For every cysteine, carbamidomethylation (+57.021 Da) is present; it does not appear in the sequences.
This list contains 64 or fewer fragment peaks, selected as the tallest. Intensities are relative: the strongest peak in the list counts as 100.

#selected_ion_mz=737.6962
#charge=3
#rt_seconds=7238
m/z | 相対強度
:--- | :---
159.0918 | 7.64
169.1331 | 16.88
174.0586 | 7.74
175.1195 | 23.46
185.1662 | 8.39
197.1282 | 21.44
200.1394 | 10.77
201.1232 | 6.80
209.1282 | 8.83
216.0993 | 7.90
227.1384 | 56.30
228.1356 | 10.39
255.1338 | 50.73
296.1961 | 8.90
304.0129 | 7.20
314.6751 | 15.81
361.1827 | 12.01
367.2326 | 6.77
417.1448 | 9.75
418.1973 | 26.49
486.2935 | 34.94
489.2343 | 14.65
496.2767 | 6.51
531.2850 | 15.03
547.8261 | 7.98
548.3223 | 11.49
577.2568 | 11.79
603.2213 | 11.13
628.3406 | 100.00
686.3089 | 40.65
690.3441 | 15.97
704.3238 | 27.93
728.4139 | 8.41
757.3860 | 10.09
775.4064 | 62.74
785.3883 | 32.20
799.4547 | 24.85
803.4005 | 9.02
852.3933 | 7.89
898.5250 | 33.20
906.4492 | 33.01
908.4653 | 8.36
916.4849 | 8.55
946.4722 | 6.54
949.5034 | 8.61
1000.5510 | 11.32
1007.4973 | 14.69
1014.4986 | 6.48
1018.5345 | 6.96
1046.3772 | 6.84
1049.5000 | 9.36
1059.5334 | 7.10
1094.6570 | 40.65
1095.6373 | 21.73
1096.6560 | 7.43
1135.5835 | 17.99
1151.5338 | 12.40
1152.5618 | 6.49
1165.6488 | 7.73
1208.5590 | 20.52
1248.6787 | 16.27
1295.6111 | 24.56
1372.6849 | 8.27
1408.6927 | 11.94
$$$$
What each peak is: 175.12 = y1 | 201.12 = internal TV | 216.10 = internal NT | 227.14 = a2 | 255.13 = b2 | 314.68 = y6++ | 361.18 = y3 | 418.20 = b3 | 489.23 = b4 | 531.29 = y5 | 628.34 = y6 | 686.31 = b6-H2O | 704.32 = b6 | 757.39 = y7-H2O | 775.41 = y7 | 785.39 = b7-H2O | 803.40 = b7 | 906.45 = y8 | 916.48 = b8 | 1007.50 = y9 | 1151.53 = y11 | 1208.56 = y12 | 1295.61 = y13 | 1408.69 = y14
Hits:
  [Delta:H(2)C(2)]-DLYANTVLSGGSTMFPGIADR (good, 85%)
Monoisotopic mass: 2210.0678 Da
Mass error: -0.5 ppm
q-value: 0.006
Measured neutral mass: 2210.067 Da
Order not fixed by the main ion series: D1-L2, N5-T6, G11-S12, G17-I18, A19-D20

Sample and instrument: Proteins were digested with trypsin. Mass spectrometer: Q Exactive HF. Fragmentation method: HCD.